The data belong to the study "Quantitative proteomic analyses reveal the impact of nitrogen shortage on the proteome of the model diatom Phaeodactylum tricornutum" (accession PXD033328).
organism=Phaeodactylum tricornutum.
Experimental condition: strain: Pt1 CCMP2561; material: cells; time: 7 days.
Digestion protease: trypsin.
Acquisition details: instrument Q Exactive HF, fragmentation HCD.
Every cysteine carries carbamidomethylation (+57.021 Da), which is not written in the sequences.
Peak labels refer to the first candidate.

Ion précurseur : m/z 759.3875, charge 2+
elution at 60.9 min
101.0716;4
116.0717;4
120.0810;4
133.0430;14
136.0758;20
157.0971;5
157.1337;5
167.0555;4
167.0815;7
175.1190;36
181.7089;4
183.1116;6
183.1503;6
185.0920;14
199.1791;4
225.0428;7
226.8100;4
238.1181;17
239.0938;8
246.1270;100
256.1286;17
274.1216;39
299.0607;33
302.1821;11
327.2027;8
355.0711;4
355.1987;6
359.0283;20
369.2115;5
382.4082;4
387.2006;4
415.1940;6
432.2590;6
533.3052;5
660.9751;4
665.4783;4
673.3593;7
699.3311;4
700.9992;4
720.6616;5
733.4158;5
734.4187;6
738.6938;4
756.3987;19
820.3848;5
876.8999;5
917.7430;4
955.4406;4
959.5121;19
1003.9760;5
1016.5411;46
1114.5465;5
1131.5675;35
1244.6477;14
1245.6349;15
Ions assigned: 175.1190: y1 +R | 432.2590: y4 +GVT | 533.3052: y5 +T | 733.4158: y7 +SI | 959.5121: y9 +PE | 1016.5411: y10 +G | 1131.5675: y11 +D | 1244.6477: y12 +I | 274.1216: b2 +CL | 387.2006: b3 +I | 1114.5465: y11-NH3 | 133.0430: a1 | 246.1270: a2 | 157.0971: int(GV)
Sequence: CLIDGPESITGVTR
Chance of being right: 0.99
Formula: C63H108N18O23S; Calculated monoisotopic mass: 1516.7555 Da; Error: +3.2 ppm; Explained intensity: 50%; Bond coverage: 8 of 13; Source protein: Large ribosomal subunit protein eL14 domain-containing protein (PTTT1_LOCUS45614, A0A8J9SEM6); Location: 36-49; Observed mass: 1516.760 Da